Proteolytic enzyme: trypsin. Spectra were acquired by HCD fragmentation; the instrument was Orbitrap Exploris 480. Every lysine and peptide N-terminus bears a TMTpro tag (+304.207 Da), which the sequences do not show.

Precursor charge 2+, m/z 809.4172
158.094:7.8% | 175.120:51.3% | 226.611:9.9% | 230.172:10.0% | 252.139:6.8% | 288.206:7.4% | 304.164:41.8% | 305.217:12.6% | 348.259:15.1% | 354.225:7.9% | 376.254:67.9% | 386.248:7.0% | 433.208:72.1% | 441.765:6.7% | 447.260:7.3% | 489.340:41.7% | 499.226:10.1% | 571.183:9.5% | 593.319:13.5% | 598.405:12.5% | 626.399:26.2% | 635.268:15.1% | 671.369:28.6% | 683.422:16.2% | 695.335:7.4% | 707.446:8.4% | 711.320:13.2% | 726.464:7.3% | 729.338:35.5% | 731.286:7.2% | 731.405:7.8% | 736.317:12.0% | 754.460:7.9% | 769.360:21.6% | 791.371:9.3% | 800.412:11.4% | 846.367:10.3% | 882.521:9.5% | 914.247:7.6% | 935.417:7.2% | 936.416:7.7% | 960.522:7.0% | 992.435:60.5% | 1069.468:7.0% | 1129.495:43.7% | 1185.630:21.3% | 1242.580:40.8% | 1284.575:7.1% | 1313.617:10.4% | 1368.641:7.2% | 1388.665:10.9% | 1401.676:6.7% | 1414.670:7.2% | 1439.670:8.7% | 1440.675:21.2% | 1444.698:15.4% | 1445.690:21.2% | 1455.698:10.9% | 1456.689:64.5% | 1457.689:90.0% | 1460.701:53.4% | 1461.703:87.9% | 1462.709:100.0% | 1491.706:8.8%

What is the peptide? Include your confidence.
  ALHGAQTSDEER	0.99

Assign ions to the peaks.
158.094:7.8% y1-NH3 | 175.120:51.3% y1 | 226.611:9.9% ? | 230.172:10.0% ? | 252.139:6.8% ? | 288.206:7.4% ? | 304.164:41.8% y2 | 305.217:12.6% intact tag | 348.259:15.1% a1 | 354.225:7.9% ? | 376.254:67.9% b1 | 386.248:7.0% ? | 433.208:72.1% y3 | 441.765:6.7% b6^2 | 447.260:7.3% ? | 489.340:41.7% b2 | 499.226:10.1% ? | 571.183:9.5% ? | 593.319:13.5% b9^2 | 598.405:12.5% a3 | 626.399:26.2% b3 | 635.268:15.1% y5 | 671.369:28.6% ? | 683.422:16.2% b4 | 695.335:7.4% ? | 707.446:8.4% ? | 711.320:13.2% ? | 726.464:7.3% a5 | 729.338:35.5% ? | 731.286:7.2% ? | 731.405:7.8% ? | 736.317:12.0% y6 | 754.460:7.9% b5 | 769.360:21.6% ? | 791.371:9.3% ? | 800.412:11.4% p-H2O^2 | 846.367:10.3% y7-H2O | 882.521:9.5% b6 | 914.247:7.6% ? | 935.417:7.2% y8 | 936.416:7.7% y8 13C | 960.522:7.0% ? | 992.435:60.5% y9 | 1069.468:7.0% ? | 1129.495:43.7% y10 | 1185.630:21.3% b9 | 1242.580:40.8% y11 | 1284.575:7.1% ? | 1313.617:10.4% ? | 1368.641:7.2% ? | 1388.665:10.9% ? | 1401.676:6.7% ? | 1414.670:7.2% ? | 1439.670:8.7% ? | 1440.675:21.2% ? | 1444.698:15.4% ? | 1445.690:21.2% ? | 1455.698:10.9% ? | 1456.689:64.5% ? | 1457.689:90.0% ? | 1460.701:53.4% ? | 1461.703:87.9% ? | 1462.709:100.0% ? | 1491.706:8.8% ?

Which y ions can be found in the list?
y1, y2, y3, y5, y6, y8, y9, y10 and y11.